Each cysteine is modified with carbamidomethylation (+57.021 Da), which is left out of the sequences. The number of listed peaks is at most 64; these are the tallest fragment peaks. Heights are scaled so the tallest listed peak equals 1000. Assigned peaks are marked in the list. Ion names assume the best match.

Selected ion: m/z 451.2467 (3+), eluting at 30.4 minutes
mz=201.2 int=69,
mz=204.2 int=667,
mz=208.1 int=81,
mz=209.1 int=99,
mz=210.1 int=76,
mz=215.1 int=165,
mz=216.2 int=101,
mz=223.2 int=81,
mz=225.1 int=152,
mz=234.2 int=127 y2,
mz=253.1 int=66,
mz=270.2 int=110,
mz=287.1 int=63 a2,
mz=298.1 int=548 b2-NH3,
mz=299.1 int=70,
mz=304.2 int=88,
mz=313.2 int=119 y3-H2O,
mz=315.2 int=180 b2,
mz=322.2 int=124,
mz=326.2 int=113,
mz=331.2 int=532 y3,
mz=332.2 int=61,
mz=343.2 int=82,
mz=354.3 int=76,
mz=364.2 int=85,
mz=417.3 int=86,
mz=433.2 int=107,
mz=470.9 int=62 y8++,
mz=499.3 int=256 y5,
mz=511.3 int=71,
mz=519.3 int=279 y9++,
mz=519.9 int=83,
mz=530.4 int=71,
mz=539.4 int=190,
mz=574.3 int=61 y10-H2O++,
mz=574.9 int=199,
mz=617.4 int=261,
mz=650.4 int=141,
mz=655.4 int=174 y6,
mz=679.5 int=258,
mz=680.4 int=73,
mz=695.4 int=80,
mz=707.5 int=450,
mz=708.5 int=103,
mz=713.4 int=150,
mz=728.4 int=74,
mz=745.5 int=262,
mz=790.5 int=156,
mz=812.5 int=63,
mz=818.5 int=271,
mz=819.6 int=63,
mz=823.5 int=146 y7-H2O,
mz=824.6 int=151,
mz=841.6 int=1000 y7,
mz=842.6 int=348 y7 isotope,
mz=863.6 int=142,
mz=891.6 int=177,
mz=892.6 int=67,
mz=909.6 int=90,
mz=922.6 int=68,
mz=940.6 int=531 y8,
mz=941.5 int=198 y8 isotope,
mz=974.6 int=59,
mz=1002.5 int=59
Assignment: WQPVWRPAPSK
How sure: confident, 99%
Mods: none; Molecular formula: C65H94N18O14; Matched intensity: 42%; Cleavages seen: 7 of 10; From protein: Protein FAM53C (FAM53C, Q9NYF3); Position in protein: 130-140; Neutral mass: 1350.718 Da; Residues whose order the peaks leave open: W1-Q2, P7-A8, S10-K11

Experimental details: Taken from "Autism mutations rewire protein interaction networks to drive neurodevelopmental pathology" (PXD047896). The sample is from Homo sapiens. The digestion used trypsin. Frag. method: HCD. Expect fragment mass errors of up to 0.5 m/z.